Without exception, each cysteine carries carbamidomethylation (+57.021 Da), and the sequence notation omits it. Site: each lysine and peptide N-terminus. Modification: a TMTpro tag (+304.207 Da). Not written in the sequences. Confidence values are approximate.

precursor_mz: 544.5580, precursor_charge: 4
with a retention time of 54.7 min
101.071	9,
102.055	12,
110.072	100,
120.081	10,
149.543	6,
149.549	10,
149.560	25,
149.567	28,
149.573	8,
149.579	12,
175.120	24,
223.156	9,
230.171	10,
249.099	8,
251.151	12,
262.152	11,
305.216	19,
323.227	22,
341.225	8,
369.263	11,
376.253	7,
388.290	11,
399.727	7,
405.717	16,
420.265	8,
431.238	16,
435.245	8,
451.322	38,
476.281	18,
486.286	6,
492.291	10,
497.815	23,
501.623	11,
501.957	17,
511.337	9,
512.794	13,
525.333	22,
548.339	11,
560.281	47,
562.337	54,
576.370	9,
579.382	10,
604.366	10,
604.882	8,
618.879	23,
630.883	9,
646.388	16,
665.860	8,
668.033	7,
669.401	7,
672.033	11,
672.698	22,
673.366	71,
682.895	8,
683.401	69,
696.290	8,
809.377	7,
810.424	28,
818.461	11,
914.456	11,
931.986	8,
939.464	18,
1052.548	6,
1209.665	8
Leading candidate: KQEELQ[Deamidated]HLEQQR
Posterior probability: 99%
Mods: deamidation on Q6
Calculated mass: 2174.1941 Da
Matched intensity: 54%
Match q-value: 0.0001
From protein: Plectin (Plec, Q9QXS1)
Protein's organism: Mus musculus
Observed mass: 2174.203 Da
Peak labels:
101.071	9 [Q immonium],
102.055	12 [E immonium],
110.072	100 [H immonium],
120.081	10 [?],
149.543	6 [?],
149.549	10 [?],
149.560	25 [?],
149.567	28 [?],
149.573	8 [?],
149.579	12 [?],
175.120	24 [y1],
223.156	9 [int HL-CO],
230.171	10 [?],
249.099	8 [?],
251.151	12 [int HL],
262.152	11 [?],
305.216	19 [cleaved tag],
323.227	22 [?],
341.225	8 [?],
369.263	11 [b1++],
376.253	7 [?],
388.290	11 [?],
399.727	7 [?],
405.717	16 [y6++],
420.265	8 [?],
431.238	16 [y3],
435.245	8 [?],
451.322	38 [?],
476.281	18 [?],
486.286	6 [?],
492.291	10 [?],
497.815	23 [b3++],
501.623	11 [b7+++],
501.957	17 [b7+++ isotope],
511.337	9 [?],
512.794	13 [?],
525.333	22 [?],
548.339	11 [?],
560.281	47 [y4],
562.337	54 [b4++],
576.370	9 [?],
579.382	10 [?],
604.366	10 [?],
604.882	8 [?],
618.879	23 [b5++],
630.883	9 [?],
646.388	16 [?],
665.860	8 [?],
668.033	7 [?],
669.401	7 [?],
672.033	11 [?],
672.698	22 [?],
673.366	71 [y5],
682.895	8 [?],
683.401	69 [b6++],
696.290	8 [?],
809.377	7 [?],
810.424	28 [y6],
818.461	11 [?],
914.456	11 [?],
931.986	8 [?],
939.464	18 [y7],
1052.548	6 [y8],
1209.665	8 [?]

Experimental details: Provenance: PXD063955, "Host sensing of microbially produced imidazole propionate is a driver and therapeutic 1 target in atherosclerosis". The sample was prepared from Mus musculus. Digest: trypsin. Tandem mass spectra were obtained on Orbitrap Fusion by means of HCD fragmentation.